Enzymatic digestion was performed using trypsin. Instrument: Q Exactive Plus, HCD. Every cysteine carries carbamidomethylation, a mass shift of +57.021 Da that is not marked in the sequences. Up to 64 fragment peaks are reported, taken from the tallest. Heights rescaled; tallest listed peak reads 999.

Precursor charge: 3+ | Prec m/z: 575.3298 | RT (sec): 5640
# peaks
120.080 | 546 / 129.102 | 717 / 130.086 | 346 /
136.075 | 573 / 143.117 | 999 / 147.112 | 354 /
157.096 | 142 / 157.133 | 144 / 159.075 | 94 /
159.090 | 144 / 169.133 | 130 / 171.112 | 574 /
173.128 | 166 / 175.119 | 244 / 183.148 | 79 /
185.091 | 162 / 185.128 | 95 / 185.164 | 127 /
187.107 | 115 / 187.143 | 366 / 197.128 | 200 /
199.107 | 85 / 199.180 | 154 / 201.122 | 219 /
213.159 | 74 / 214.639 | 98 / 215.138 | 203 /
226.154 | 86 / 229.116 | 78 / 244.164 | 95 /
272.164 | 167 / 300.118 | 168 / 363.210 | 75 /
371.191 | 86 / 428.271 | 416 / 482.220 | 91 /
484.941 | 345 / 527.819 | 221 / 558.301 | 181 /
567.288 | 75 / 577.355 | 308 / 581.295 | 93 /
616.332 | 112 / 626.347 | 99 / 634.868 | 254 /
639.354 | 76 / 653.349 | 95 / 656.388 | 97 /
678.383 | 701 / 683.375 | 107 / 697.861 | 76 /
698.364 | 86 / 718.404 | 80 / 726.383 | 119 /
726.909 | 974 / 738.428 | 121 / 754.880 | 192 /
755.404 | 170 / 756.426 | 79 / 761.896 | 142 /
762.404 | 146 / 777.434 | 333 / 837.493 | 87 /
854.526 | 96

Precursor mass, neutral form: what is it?
M = (m/z − 1.00728) × 3 = 1722.968 Da.

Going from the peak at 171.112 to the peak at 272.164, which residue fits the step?
Here the gap is 101.052, a match for threonine (T) with its residue mass of 101.048.

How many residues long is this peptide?
A total of 16 residues.

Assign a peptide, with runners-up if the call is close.
GITPSDVTVVVLDRPR
Probability: 99%

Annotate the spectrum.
[(143.117, "a2"), (157.096, "internal PS-CO"), (171.112, "b2"), (173.128, "internal VT-CO"), (175.119, "y1"), (185.091, "internal PS"), (185.164, "internal VL-CO"), (187.143, "internal IT-CO"), (197.128, "internal IT-H2O"), (199.107, "internal TP"), (201.122, "internal VT"), (213.159, "internal VL"), (214.639, "y3++"), (215.138, "internal IT"), (229.116, "internal LD"), (244.164, "a3"), (272.164, "b3"), (300.118, "internal PSD"), (428.271, "y3"), (484.941, "y13+++"), (527.819, "y9++"), (577.355, "y10++"), (626.347, "y11-NH3++"), (634.868, "y11++"), (639.354, "y5-NH3"), (656.388, "y5"), (678.383, "y12++"), (718.404, "b14-NH3++"), (726.909, "b14++"), (738.428, "y6-NH3"), (777.434, "y14++"), (837.493, "y7-NH3"), (854.526, "y7")]